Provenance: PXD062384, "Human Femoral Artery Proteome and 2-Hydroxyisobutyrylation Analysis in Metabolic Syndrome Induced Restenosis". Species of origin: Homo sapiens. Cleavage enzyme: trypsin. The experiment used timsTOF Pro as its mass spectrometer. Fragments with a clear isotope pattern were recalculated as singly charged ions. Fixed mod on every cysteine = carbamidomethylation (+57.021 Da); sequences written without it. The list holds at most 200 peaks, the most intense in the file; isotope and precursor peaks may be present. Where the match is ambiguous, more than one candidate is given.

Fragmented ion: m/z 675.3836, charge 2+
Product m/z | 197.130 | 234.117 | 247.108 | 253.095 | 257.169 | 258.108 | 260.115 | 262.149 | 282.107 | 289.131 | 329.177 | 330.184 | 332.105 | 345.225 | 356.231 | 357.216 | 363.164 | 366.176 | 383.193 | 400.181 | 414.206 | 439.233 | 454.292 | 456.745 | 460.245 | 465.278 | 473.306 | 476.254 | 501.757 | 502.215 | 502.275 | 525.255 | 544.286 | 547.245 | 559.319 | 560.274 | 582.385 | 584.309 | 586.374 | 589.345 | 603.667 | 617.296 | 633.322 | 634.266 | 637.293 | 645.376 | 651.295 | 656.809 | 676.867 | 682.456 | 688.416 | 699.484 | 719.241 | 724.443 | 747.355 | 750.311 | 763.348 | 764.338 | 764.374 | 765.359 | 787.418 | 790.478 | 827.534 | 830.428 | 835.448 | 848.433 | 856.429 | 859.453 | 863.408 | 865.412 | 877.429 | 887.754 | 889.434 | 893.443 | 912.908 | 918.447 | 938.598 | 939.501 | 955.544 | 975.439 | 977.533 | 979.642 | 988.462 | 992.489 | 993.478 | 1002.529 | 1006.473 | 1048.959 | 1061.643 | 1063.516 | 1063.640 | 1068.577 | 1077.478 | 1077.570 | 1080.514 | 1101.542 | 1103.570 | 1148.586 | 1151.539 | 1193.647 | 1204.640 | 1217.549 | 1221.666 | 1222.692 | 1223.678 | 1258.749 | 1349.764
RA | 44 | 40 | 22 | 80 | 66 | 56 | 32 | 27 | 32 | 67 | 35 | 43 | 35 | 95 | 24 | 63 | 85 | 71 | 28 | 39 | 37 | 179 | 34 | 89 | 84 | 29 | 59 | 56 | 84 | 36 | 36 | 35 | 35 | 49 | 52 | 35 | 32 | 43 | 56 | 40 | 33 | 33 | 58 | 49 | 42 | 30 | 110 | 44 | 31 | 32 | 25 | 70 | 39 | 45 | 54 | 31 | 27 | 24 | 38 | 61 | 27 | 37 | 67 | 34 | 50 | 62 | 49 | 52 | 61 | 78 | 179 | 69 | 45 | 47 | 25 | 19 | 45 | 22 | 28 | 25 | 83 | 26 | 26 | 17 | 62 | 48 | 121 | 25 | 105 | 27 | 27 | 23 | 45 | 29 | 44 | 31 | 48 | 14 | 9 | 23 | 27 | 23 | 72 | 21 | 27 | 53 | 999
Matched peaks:
y4 473.306
y6 +IL 699.484
y7 +Q 827.534
y9 +AY 1061.643
y10 +C 1221.666
b2 +KC 289.131
b5 +AYQ 651.295
b6 +I 764.374
b7 2+ +L 439.233
y3-H2O 356.231
y3-NH3 357.216
y6-NH3 682.456
y10-NH3 1204.640
b5-NH3 634.266
b6-NH3 747.355
b7-H2O 859.453
b9-NH3 2+ 544.286
precursor 1349.764
Shortlist:
1. KCAYQILVQVK - 99%
Modified residues: only the fixed ones
Monoisotopic mass: 1348.7537 Da
Bonds covered: 6 of 10
Source protein: Serine/threonine-protein phosphatase 5 (PPP5C, P53041)
Protein positions: 207-217
Measured neutral mass: 1348.753 Da